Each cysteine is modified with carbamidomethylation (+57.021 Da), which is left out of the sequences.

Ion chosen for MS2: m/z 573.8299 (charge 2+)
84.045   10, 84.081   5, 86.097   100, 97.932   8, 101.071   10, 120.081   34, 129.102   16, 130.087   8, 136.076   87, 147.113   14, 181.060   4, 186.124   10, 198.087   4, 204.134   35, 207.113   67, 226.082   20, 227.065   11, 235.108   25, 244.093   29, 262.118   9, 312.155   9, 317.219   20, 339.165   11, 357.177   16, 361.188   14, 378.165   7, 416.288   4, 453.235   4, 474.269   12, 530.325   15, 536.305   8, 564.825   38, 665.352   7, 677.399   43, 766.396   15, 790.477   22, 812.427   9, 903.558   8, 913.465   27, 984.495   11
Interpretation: QDIIFNVIGK (confidence 0.99)
Modifications: none
Molecular formula: C53H87N13O15
Mass error: +0.7 ppm
Cleavages seen: 8 of 9
Protein: VWFA domain-containing protein (NEMVEDRAFT_v1g225879, A8DW18)
Organism: Nematostella vectensis
Observed mass: 1145.645 Da
Interpreted peaks:
84.045   10 [immonium Q-NH3], 84.081   5 [immonium K-NH3], 86.097   100 [immonium L/I], 97.932   8 [unassigned], 101.071   10 [a1], 120.081   34 [immonium F], 129.102   16 [y1-H2O], 130.087   8 [y1-NH3], 136.076   87 [unassigned], 147.113   14 [y1], 181.060   4 [unassigned], 186.124   10 [y2-H2O], 198.087   4 [unassigned], 204.134   35 [y2], 207.113   67 [unassigned], 226.082   20 [b2-H2O], 227.065   11 [b2-NH3], 235.108   25 [unassigned], 244.093   29 [b2], 262.118   9 [int(FN)], 312.155   9 [unassigned], 317.219   20 [y3], 339.165   11 [b3-H2O], 357.177   16 [b3], 361.188   14 [int(FNV)], 378.165   7 [unassigned], 416.288   4 [y4], 453.235   4 [b4-NH3], 474.269   12 [int(IFNV)], 530.325   15 [y5], 536.305   8 [unassigned], 564.825   38 [p-H2O 2+], 665.352   7 [unassigned], 677.399   43 [y6], 766.396   15 [unassigned], 790.477   22 [y7], 812.427   9 [b7-H2O], 903.558   8 [unassigned], 913.465   27 [unassigned], 984.495   11 [unassigned]

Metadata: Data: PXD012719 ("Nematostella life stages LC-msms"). Organism: Nematostella vectensis. The digest was prepared with trypsin. Acquired on Q Exactive with HCD.